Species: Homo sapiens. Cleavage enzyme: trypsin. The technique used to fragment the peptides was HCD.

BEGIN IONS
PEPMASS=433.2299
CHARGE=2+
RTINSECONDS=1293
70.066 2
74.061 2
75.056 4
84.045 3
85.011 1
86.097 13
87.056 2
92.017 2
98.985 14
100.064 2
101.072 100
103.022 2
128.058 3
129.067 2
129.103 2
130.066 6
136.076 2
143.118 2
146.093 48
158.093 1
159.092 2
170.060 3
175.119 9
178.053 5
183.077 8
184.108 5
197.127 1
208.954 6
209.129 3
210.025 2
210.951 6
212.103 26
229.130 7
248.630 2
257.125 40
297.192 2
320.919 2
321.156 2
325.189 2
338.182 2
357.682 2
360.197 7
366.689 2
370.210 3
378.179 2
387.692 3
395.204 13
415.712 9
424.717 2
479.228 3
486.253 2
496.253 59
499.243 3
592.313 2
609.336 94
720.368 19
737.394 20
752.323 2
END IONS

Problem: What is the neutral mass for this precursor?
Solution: 864.445 Da, where the mass equals 2 times (m/z − 1.00728).

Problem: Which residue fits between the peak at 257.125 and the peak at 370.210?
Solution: That is a gap of 113.085, so it matches leucine or isoleucine (L/I) (residue mass 113.084).

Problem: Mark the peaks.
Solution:
175.119: y1 +R
338.182: y2 +Y
395.204: y3 +G
496.253: y4 +T
248.630: y4++
609.336: y5 +I
737.394: y6 +Q
129.067: b1 +[+57.0215]-A
257.125: b2 +Q
370.210: b3 +I
158.093: y1-NH3
321.156: y2-NH3
378.179: y3-NH3
479.228: y4-NH3
592.313: y5-NH3
720.368: y6-NH3
360.197: y6-H2O++
101.072: a1
229.130: a2
424.717: p-NH3++
74.061: T immonium
84.045: Q-NH3 immonium
86.097: L/I immonium
136.076: Y immonium

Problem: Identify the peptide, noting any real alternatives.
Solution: [+57.0215]-AQITGYR
Assignment confidence: probable

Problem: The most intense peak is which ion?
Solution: That's a1 at m/z 101.072, in other words the first residue (A), charge 1+, minus CO.

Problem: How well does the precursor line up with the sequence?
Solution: That is an error of -0.1 ppm, since the calculated m/z is 433.2300.